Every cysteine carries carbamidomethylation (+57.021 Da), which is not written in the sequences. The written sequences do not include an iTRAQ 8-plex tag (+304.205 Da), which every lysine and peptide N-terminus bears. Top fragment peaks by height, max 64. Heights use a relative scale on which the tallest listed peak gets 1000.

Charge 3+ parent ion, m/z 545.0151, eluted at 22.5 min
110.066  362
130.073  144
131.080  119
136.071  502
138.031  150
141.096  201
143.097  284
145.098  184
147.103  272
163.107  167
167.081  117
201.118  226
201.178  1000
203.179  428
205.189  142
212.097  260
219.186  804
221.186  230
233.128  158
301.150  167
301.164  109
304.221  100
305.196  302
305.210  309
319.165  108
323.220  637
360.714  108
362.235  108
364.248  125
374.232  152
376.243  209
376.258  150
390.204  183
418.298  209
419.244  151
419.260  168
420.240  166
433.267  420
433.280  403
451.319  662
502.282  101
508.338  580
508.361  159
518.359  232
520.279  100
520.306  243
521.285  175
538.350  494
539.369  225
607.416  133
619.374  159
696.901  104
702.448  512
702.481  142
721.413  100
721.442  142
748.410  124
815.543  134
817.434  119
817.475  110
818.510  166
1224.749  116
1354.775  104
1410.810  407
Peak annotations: {"y1 +K": 451.319, "y2 +G": 508.338, "y3 +V": 607.416, "y4 +N": 721.442, "y5 +P": 818.510, "b1 +A": 376.243, "b2 +G": 433.267, "b5 +IVG": 702.448, "b6 +L": 815.543, "a3": 518.359}
Candidate: AGIVGLPNVGK (0.99)
Mods: only the fixed ones | Molecular formula: C60[13C]14H129N19[15N]2O19 | Calculated monoisotopic mass: 1632.0184 Da | Backbone bonds with an ion: 8 of 10 | Measured neutral mass: 1632.023 Da | Residues whose order the peaks leave open: I3-G5

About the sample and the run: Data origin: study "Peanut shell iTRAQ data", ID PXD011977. Organism: Arachis hypogaea. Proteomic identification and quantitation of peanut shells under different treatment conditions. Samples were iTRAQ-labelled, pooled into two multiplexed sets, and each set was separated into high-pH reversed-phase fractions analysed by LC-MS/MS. Recorded for this sample: run type: fraction series; material: shell; extract: high-pH reversed-phase peptide fraction; itraq channels: mixed treatment conditions. Digestion of the proteins employed trypsin. Which instrument? TripleTOF 5600.